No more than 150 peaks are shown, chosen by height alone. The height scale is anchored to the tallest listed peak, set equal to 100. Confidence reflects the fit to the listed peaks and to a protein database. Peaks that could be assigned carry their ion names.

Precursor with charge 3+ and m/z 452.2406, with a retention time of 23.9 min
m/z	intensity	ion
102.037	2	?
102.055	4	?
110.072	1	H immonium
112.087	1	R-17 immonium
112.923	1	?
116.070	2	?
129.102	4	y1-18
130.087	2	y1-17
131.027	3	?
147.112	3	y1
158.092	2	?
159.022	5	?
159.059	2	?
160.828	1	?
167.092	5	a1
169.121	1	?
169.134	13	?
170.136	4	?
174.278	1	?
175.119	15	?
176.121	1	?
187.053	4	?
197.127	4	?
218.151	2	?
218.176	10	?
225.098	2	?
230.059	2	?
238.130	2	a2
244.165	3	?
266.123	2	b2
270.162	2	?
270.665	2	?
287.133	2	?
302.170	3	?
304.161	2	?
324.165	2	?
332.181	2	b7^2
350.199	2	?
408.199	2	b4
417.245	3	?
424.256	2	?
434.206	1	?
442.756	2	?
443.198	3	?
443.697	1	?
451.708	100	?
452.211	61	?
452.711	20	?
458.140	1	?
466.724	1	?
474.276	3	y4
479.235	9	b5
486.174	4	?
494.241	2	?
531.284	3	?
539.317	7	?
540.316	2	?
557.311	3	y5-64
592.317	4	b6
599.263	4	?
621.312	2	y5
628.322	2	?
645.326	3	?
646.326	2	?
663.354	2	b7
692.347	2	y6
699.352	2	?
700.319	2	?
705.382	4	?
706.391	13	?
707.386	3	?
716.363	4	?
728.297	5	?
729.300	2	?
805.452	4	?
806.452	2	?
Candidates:
1) H[Carbamidomethyl]AAAALAAM[Oxidation]NGRK	likely
2) [Carbamidomethyl]-HAAAALAAM[Oxidation]NGRK	long shot

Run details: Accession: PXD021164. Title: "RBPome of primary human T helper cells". The sample derives from Homo sapiens. Conditions of this sample: material: induced regulatory CD4+ T cells; treatment: UV crosslinking; extract: oligo-dT RNA interactome capture eluate, RNase treated. Cleavage enzyme: trypsin. Peptides were fragmented with HCD and the spectra were recorded on Q Exactive HF.